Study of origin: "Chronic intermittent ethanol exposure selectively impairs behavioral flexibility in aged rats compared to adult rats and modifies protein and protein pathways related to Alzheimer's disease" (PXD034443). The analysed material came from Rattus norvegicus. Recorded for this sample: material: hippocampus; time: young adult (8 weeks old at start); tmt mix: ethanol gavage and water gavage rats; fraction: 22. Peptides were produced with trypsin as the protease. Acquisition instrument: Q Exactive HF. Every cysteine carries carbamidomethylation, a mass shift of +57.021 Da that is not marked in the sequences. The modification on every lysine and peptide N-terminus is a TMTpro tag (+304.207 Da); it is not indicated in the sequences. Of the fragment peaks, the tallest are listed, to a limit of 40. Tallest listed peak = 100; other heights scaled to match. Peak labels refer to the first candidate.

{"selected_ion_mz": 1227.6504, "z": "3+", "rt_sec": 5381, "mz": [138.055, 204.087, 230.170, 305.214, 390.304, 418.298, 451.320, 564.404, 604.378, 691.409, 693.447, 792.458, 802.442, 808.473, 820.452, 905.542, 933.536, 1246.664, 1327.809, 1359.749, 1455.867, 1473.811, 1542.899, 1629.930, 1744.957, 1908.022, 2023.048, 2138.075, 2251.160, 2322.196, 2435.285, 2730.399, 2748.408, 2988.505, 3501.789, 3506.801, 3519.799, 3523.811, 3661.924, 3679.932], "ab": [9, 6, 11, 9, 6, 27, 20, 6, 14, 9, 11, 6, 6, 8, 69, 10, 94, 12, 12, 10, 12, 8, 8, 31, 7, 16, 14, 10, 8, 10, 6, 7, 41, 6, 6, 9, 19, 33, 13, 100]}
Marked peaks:
  451.320 y1 +K
  564.404 y2 +I
  693.447 y3 +E
  808.473 y4 +D
  1327.809 y6 +SK
  1455.867 y8 +GA
  1542.899 y9 +S
  1629.930 y10 +S
  1744.957 y11 +D
  1908.022 y12 +Y
  2023.048 y13 +D
  2138.075 y14 +D
  2251.160 y15 +I
  2322.196 y16 +A
  2435.285 y17 +I
  2748.408 y20 +PSE
  418.298 b1 +L
  604.378 b2 +W
  691.409 b3 +S
  820.452 b4 +E
  933.536 b5 +I
  1246.664 b8 +PSE
  1359.749 b9 +I
  2988.505 b22
  2730.399 y20-H2O
  802.442 b4-H2O
  390.304 a1
  792.458 a4
  905.542 a5
  305.214 tag ion
Candidate: LWSEIPSEIAIDDYDSSGASKDEIK - 99%
PTMs: only the fixed ones | Formula: C145[13C]21H261N31[15N]6O55 | Intensity explained: 70% | From protein: Inositol 1,4,5-trisphosphate-gated calcium channel ITPR1 (Itpr1, P29994) | Protein's organism: Rattus norvegicus | Neutral mass: 3679.929 Da